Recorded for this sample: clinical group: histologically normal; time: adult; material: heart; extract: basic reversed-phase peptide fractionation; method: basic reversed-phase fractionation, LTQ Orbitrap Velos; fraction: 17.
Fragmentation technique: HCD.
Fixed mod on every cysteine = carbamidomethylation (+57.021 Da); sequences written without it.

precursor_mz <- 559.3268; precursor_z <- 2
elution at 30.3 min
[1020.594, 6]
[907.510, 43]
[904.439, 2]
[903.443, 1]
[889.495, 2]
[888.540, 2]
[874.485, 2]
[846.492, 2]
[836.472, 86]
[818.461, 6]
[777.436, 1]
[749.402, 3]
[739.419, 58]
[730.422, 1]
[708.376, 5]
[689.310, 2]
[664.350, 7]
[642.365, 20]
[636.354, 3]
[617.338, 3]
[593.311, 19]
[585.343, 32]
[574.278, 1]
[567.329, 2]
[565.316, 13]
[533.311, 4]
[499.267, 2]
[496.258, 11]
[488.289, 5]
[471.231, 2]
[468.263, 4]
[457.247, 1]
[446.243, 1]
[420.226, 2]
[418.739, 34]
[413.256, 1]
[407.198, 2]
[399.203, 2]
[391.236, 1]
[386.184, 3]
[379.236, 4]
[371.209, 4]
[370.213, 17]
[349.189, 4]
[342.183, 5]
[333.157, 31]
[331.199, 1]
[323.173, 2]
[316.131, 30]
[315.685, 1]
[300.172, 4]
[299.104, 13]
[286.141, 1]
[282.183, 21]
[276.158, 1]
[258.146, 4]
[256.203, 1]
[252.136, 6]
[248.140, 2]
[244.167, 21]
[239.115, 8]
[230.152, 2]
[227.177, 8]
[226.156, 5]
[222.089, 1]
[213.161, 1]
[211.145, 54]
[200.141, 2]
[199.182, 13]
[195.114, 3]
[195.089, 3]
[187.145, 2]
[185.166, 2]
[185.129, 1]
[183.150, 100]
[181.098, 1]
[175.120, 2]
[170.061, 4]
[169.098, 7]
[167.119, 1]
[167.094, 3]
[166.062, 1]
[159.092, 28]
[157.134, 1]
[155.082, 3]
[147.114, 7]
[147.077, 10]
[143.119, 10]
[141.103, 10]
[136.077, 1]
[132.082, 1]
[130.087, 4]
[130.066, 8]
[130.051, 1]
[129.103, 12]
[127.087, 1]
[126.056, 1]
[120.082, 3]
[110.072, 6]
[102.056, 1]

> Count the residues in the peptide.
11 residues in total.

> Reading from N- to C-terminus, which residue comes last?
Lysine, i.e. K.

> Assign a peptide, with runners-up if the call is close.
PIAPPGPPFPK, 0.99

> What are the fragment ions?
F immonium 120.08 | int. PG-CO 127.09 | y1-H2O 129.10 | y1-NH3 130.09 | int. AP-CO 141.10 | y1 147.11 | int. PG 155.08 | int. IA-CO 157.13 | int. PP-CO 167.12 | int. AP 169.10 | a2 183.15 | int. IA 185.13 | int. PP 195.11 | b2 211.15 | y2-H2O 226.16 | y2 244.17 | int. PPG 252.14 | b3 282.18 | int. APPG 323.17 | int. PPF 342.18 | int. PPGP 349.19 | y7++ 370.21 | b4 379.24 | y3 391.24 | int. GPPF 399.20 | y8++ 418.74 | int. PPGPP 446.24 | y4 488.29 | int. PGPPF 496.26 | b6 533.31 | y5 585.34 | int. PPGPPF 593.31 | y6 642.37 | y7 739.42 | y8 836.47 | a9 846.49 | b9 874.49 | y9 907.51 | y10 1020.59

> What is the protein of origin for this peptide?
Titin (TTN, Q8WZ42), residues 17345 to 17355.